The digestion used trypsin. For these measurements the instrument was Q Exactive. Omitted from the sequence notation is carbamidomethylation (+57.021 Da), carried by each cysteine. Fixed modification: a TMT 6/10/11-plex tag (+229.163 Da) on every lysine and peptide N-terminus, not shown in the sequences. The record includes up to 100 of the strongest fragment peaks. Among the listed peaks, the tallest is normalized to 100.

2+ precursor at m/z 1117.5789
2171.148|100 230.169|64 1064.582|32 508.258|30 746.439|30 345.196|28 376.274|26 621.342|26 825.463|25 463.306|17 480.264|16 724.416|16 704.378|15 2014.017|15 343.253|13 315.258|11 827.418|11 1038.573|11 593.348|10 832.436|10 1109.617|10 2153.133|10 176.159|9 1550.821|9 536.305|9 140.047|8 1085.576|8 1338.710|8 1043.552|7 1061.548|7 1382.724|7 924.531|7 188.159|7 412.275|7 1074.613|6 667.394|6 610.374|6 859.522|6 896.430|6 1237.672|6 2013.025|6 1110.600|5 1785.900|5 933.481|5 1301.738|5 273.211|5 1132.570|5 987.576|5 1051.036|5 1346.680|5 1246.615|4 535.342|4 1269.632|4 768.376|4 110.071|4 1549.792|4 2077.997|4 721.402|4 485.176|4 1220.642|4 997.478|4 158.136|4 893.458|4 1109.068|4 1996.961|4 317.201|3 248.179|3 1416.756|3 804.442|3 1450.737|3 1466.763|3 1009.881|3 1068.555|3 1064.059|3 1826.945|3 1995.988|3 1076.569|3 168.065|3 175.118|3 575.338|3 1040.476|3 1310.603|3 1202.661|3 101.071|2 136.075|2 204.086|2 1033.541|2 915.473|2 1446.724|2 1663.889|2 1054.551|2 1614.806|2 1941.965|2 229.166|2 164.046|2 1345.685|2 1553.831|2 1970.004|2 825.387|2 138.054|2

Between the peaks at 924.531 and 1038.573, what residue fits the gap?
The peaks are 114.042 apart, matching asparagine (N) with residue mass 114.043.

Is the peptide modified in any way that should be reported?
Yes. Modification(s): oxidation on M4.

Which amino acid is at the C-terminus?
Lysine, i.e. K.

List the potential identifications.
{"DYLM(ox)QTQANVTGGFSK": 0.99}

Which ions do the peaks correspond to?
tag ion	230.17
b2+	508.26
b1+	345.20
y1+	376.27
b3+	621.34
y6+	825.46
y2+	463.31
a2+	480.26
y5+	724.42
b4-CH4SO+	704.38
y8+	1038.57
a3+	593.35
b5-CH4SO+	832.44
y9+	1109.62
parent-CH4SO++	1085.58
y11+	1338.71
b7-CH4SO+	1061.55
y7+	924.53
y4+	667.39
y3+	610.37
b5+	896.43
y10+	1237.67
b6-CH4SO+	933.48
b9-CH4SO+	1246.62
b4+	768.38
y10-NH3+	1220.64
b6+	997.48
parent-NH3++	1109.07
a1+	317.20
y12+	1466.76
immonium Q	101.07
immonium Y	136.08
b10-CH4SO+	1345.69

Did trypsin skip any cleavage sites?
Zero missed sites.

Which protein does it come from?
Geranylgeranyl transferase type-1 subunit beta (NEMVEDRAFT_v1g175257, A7SXB0), residues 294 to 309.

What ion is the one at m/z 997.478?
At m/z 997.478 the ion is b6+, which denotes the first 6 residues (DYLMQT), charge 1+.

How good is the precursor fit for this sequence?
Theoretical m/z 1117.5800; mass error -1.0 ppm.